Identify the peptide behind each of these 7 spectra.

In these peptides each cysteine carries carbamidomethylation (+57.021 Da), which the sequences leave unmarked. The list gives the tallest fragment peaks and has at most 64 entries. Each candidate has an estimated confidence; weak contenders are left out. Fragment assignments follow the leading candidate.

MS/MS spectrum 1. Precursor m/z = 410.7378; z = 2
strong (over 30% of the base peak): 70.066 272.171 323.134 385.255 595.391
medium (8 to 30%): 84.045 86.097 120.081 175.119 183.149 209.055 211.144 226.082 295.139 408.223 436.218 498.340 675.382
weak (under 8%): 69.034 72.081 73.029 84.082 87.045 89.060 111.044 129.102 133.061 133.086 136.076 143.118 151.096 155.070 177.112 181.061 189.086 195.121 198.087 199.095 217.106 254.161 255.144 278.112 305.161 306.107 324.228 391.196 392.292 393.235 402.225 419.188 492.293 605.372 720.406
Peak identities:
175.12 → y(1) +R
272.17 → y(2) +P
385.26 → y(3) +L
498.34 → y(4) +L
595.39 → y(5) +P
226.08 → b(2) +[Gln->pyro-Glu]-QN
323.13 → b(3) +P
436.22 → b(4) +L
254.16 → y(2)-H2O
255.14 → y(2)-NH3
209.06 → b(2)-NH3
306.11 → b(3)-NH3
419.19 → b(4)-NH3
84.05 → a(1)
198.09 → a(2)
295.14 → a(3)
408.22 → a(4)
402.23 → parent-NH3++
183.15 → internal PL-CO
211.14 → internal PL
324.23 → internal PLL
70.07 → imm P
86.10 → imm L/I
Candidates:
1) [Gln->pyro-Glu]-QNPLLPR (99%)
Precursor mass error: +0.9 ppm
Explained intensity: 82%
Protein match: Aluminum induced protein with YGL and LRDR motifs (At3g22850, Q9LIL3)

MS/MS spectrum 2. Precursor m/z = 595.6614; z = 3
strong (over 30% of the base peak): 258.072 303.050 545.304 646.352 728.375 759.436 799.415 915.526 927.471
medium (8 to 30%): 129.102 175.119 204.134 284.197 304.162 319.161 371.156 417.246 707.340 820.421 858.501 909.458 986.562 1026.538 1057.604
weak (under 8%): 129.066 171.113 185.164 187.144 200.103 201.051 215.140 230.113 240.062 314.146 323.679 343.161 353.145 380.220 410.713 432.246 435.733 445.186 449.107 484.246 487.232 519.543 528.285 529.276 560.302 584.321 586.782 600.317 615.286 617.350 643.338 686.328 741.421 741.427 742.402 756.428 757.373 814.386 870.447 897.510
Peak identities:
175.12 → y(1) +R
304.16 → y(2) +E
417.25 → y(3) +I
545.30 → y(4) +Q
646.35 → y(5) +T
323.68 → y(5)++
759.44 → y(6) +L
380.22 → y(6)++
858.50 → y(7) +V
915.53 → y(8) +G
986.56 → y(9) +A
1057.60 → y(10) +A
171.11 → b(2) +IG
284.20 → b(3) +I
529.28 → b(6) +MGG
600.32 → b(7) +A
728.38 → b(8) +Q
799.42 → b(9) +A
870.45 → b(10) +A
927.47 → b(11) +G
1026.54 → b(12) +V
741.43 → y(6)-H2O
742.40 → y(6)-NH3
897.51 → y(8)-H2O
909.46 → b(11)-H2O
129.07 → internal GA
187.14 → internal LT-CO
200.10 → internal AQ
215.14 → internal LT
230.11 → internal TQ
314.15 → internal GGAQ
Candidates:
1) IGIMGGAQAAGVLTQIER (99%)
Precursor mass error: +0.5 ppm
Explained intensity: 67%

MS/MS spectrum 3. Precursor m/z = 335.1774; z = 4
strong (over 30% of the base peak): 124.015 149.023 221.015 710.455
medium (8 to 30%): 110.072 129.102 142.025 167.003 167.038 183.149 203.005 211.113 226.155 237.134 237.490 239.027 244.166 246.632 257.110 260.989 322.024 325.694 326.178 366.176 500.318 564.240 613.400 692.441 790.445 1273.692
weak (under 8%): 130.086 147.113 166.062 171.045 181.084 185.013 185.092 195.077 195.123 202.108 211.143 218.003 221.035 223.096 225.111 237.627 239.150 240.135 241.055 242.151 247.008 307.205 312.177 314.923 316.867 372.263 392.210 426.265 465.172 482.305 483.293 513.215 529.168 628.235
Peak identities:
147.11 → y(1) +K
244.17 → y(2) +P
372.26 → y(3) +K
500.32 → y(4) +Q
613.40 → y(5) +L
307.21 → y(5)++
710.46 → y(6) +P
237.49 → y(6)+++
237.13 → b(2) +VH
366.18 → b(3) +E
513.22 → b(4) +M[Oxidation]
257.11 → b(4)++
628.24 → b(5) +D
129.10 → y(1)-H2O
130.09 → y(1)-NH3
226.16 → y(2)-H2O
482.31 → y(4)-H2O
483.29 → y(4)-NH3
242.15 → y(4)-NH3++
564.24 → b(5)-CH4SO
529.17 → internal HEM[Oxidation]D
110.07 → imm H
Candidates:
1) VHEM[Oxidation]DPLQKPK (99%)
Precursor mass error: -0.3 ppm
Explained intensity: 37%

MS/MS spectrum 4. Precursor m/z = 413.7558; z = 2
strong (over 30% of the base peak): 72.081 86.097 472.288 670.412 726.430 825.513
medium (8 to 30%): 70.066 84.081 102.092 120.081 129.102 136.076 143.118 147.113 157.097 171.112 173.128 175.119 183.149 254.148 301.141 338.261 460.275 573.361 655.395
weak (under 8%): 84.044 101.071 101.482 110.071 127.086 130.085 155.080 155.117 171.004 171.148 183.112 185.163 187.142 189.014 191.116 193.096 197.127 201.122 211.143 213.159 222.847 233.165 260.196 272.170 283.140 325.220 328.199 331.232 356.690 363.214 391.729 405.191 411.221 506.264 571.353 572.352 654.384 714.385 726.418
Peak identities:
147.11 → y(1) +K
260.20 → y(2) +L
331.23 → y(3) +A
460.28 → y(4) +E
573.36 → y(5) +I
670.41 → y(6) +P
157.10 → b(2) +VG
254.15 → b(3) +P
130.09 → y(1)-NH3
129.10 → a(2)
127.09 → internal GP-CO
155.08 → internal GP
183.15 → internal PI-CO
211.14 → internal PI
411.22 → internal PIEA
70.07 → imm P
72.08 → imm V
84.04 → imm E-H2O
84.08 → imm K-NH3
86.10 → imm L/I
Candidates:
1) VGPIEALK (99%)
Precursor mass error: +1.3 ppm
Explained intensity: 53%

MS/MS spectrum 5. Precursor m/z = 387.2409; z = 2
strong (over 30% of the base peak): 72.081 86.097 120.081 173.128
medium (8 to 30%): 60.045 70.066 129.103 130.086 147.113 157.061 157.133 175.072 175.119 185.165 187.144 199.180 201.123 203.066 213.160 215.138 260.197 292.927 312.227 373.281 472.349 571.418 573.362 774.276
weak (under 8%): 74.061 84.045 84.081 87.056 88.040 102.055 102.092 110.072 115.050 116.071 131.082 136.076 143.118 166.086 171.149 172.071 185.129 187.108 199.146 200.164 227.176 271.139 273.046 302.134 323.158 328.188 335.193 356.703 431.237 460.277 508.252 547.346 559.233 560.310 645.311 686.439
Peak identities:
147.11 → y(1) +K
260.20 → y(2) +L
373.28 → y(3) +L
472.35 → y(4) +V
571.42 → y(5) +V
686.44 → y(6) +D
203.07 → b(2) +SD
302.13 → b(3) +V
129.10 → y(1)-H2O
130.09 → y(1)-NH3
60.05 → a(1)
175.07 → a(2)
171.15 → internal VV-CO
185.17 → internal VL-CO
199.15 → internal VV
199.18 → internal LL-CO
213.16 → internal VL
227.18 → internal LL
312.23 → internal VVL
72.08 → imm V
84.08 → imm K-NH3
86.10 → imm L/I
88.04 → imm D
Candidates:
1) SDVVLLK (99%)
Precursor mass error: -2.9 ppm
Explained intensity: 55%

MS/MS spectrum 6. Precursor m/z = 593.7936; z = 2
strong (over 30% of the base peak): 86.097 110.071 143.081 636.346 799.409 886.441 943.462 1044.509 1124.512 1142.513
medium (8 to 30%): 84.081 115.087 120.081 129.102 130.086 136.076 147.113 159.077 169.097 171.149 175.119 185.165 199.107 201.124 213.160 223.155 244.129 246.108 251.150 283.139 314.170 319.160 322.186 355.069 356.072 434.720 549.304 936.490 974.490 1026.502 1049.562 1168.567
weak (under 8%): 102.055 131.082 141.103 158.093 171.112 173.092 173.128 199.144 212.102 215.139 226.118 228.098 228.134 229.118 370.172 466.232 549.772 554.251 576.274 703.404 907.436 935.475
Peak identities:
175.12 → y(1) +R
322.19 → y(2) +F
636.35 → y(5) +SNL
799.41 → y(6) +Y
886.44 → y(7) +S
943.46 → y(8) +G
1044.51 → y(9) +T
143.08 → b(2) +AA
244.13 → b(3) +T
158.09 → y(1)-NH3
434.72 → y(7)-H2O++
1026.50 → y(9)-H2O
226.12 → b(3)-H2O
283.14 → b(4)-H2O
370.17 → b(5)-H2O
115.09 → a(2)
131.08 → internal TG-CO
159.08 → internal TG
173.09 → internal AT
228.10 → internal TGS-H2O
228.13 → internal NL
246.11 → internal TGS
86.10 → imm L/I
120.08 → imm F
136.08 → imm Y
Candidates:
1) AATGSYSNLFR (99%)
Precursor mass error: -4.4 ppm
Explained intensity: 50%

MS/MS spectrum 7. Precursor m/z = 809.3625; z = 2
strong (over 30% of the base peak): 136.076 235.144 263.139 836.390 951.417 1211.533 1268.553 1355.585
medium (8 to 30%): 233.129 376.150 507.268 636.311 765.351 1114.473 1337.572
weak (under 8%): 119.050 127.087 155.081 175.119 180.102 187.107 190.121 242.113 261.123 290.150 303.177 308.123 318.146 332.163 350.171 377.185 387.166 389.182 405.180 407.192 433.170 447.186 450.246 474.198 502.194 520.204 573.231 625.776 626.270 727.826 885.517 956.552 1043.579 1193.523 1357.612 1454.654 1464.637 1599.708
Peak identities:
175.12 → y(1) +R
303.18 → y(2) +Q
450.25 → y(3) +F
507.27 → y(4) +G
636.31 → y(5) +E
765.35 → y(6) +E
836.39 → y(7) +A
951.42 → y(8) +D
1114.47 → y(9) +Y
1211.53 → y(10) +P
1268.55 → y(11) +G
1355.59 → y(12) +S
1454.65 → y(13) +V
727.83 → y(13)++
263.14 → b(2) +YV
350.17 → b(3) +S
407.19 → b(4) +G
1193.52 → y(10)-H2O
625.78 → y(11)-H2O++
626.27 → y(11)-NH3++
1337.57 → y(12)-H2O
332.16 → b(3)-H2O
389.18 → b(4)-H2O
235.14 → a(2)
127.09 → internal GP-CO
155.08 → internal GP
187.11 → internal VS
233.13 → internal PY-CO
242.11 → internal SGP
261.12 → internal PY
318.15 → internal GPY
376.15 → internal PYD
405.18 → internal SGPY
433.17 → internal GPYD
447.19 → internal PYDA
136.08 → imm Y
Candidates:
1) YVSGPYDAEEGFQR (99%)
Precursor mass error: -0.2 ppm
Explained intensity: 92%

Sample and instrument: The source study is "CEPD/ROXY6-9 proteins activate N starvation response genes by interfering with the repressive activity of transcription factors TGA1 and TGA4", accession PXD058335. organism=Arabidopsis thaliana. Proteolysis was carried out with trypsin. The experiment used Q Exactive HF as its mass spectrometer. The peak lists were processed by MaxQuant, which moves fragments of known charge to their 1+ m/z.